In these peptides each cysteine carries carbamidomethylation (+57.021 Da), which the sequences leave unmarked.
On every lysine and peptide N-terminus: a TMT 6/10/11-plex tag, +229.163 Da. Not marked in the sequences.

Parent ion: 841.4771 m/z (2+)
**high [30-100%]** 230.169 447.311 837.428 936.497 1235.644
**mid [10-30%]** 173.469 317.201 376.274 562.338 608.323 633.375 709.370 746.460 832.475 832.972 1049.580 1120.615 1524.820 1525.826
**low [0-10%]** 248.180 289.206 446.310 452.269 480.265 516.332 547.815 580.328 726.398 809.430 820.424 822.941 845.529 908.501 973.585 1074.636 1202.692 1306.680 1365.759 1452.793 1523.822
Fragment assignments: intact tag = 230.17; a1 = 289.21; b1 = 317.20; y1 = 376.27; y2 = 447.31; a2 = 452.27; b2 = 480.27; y3 = 562.34; a3 = 580.33; b3 = 608.32; y4 = 633.38; b4 = 709.37; y5 = 746.46; a5 = 809.43; precursor-H2O²⁺ = 832.48; precursor-NH3²⁺ = 832.97; b5 = 837.43; y6 = 845.53; a6 = 908.50; b6 = 936.50; y7 = 973.59; b7 = 1049.58; y8 = 1074.64; b8 = 1120.62; y9 = 1202.69; b9 = 1235.64; b10 = 1306.68; y10 = 1365.76
Sequence: SYQTQVLAN(deam)AK
Conf.: 0.99
Close rivals: none close
PTMs: deamidation on N9 | Formula: C69[13C]8H126N16[15N]2O23 | Error: -3.3 ppm | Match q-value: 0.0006 | Source protein: Serine hydroxymethyltransferase (CTHT_0047070, G0S9T2) | Protein positions: 358-368 | Order not fixed by the main ion series: none

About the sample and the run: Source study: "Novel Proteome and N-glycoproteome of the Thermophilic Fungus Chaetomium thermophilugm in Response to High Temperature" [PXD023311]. Sample source (organism): Thermochaetoides thermophila. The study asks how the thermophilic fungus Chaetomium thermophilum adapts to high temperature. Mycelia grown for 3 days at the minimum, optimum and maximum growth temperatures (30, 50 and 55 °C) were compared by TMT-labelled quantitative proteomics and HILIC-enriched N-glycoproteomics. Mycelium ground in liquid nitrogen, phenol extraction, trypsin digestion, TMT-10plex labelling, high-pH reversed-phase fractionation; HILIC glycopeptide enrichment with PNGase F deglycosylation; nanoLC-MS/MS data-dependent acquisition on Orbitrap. Recorded for this sample: strain: CGMCC 3.17990; material: mycelium; medium: CCM medium; time: 3 days growth; temperature: 30, 50 and 55 °C mixed in one TMT set; fraction: 2. The digest was prepared with trypsin. Instrument: Q Exactive Plus; fragmentation: HCD.